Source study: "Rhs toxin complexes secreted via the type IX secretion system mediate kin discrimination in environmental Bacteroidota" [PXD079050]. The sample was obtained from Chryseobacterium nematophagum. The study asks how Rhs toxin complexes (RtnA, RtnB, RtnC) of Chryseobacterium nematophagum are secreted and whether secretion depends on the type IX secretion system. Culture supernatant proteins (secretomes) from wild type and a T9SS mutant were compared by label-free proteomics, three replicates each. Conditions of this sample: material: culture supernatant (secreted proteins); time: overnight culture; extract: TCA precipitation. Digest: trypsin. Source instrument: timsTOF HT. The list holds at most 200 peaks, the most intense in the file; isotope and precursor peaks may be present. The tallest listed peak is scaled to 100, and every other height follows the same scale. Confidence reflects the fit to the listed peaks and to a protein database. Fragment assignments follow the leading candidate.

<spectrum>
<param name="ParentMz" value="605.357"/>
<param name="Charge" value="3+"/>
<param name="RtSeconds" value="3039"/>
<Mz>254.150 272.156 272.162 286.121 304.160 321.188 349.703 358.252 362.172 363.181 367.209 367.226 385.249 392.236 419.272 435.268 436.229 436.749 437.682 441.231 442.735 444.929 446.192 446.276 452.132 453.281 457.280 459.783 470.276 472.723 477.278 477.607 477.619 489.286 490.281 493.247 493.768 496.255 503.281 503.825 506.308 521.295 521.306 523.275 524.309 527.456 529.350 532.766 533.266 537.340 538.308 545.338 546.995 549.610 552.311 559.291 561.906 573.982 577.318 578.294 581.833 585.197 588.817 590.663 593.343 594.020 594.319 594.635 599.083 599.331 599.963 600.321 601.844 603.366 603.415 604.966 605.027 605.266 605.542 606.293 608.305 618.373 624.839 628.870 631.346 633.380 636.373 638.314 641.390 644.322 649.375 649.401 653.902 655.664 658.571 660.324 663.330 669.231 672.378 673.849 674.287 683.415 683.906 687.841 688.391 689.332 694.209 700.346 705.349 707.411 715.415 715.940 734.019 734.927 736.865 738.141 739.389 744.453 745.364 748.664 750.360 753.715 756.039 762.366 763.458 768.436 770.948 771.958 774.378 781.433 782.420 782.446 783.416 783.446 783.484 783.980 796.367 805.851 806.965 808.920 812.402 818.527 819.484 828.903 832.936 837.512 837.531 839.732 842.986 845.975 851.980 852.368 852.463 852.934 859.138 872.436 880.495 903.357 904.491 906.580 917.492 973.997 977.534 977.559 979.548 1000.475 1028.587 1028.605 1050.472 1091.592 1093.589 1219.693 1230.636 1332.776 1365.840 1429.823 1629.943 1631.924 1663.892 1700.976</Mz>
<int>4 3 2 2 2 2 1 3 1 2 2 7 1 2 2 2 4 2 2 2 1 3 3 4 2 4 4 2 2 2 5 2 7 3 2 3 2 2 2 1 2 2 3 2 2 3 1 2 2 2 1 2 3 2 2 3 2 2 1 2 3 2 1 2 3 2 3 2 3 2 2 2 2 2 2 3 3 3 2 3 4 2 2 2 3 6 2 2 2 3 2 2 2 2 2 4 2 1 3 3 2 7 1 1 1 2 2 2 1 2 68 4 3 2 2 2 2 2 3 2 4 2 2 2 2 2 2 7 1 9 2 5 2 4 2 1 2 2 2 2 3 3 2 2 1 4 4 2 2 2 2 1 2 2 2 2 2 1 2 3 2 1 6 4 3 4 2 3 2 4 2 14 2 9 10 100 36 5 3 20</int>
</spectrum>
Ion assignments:
- 521.306: y5
- 781.433: y7 +M[Oxidation]I
- 880.495: y8 +V
- 977.559: y9 +P
- 489.286: y9(2+)
- 1091.592: y10 +N
- 1219.693: y11 +K
- 1332.776: y12 +L
- 1429.823: y13 +P
- 715.415: y13(2+)
- 771.958: y14(2+) +L
- 1629.943: y15 +S
- 1700.976: y16 +A
- 272.156: b3 +LAS
- 385.249: b4 +L
- 837.512: b8
- 446.276: y4-H2O
- 457.280: y9-CH4SO(2+)
- 601.844: y11-NH3(2+)
- 683.415: y13-CH4SO(2+)
- 763.458: y14-NH3(2+)
- 806.965: y15-NH3(2+)
- 254.150: b3-H2O
- 581.833: b11-H2O(2+)
- 272.162: internal ASL
- 453.281: internal PLKN
- 649.401: internal PLKNPV
ID: LASLPLKNPVM[Oxidation]IGFGIK
Match confidence: very strong
Modifications: oxidation on M11
Formula: C85H144N20O21S
Calculated monoisotopic mass: 1813.0536 Da
Matched intensity: 48%
Backbone bonds with an ion: 11 of 16
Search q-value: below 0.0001
Protein: Tryptophan synthase alpha chain (trpA, A0A3M7TKK9)
Measured neutral mass: 1813.049 Da
Order not shown by the fragments: M11-I12, G13-K17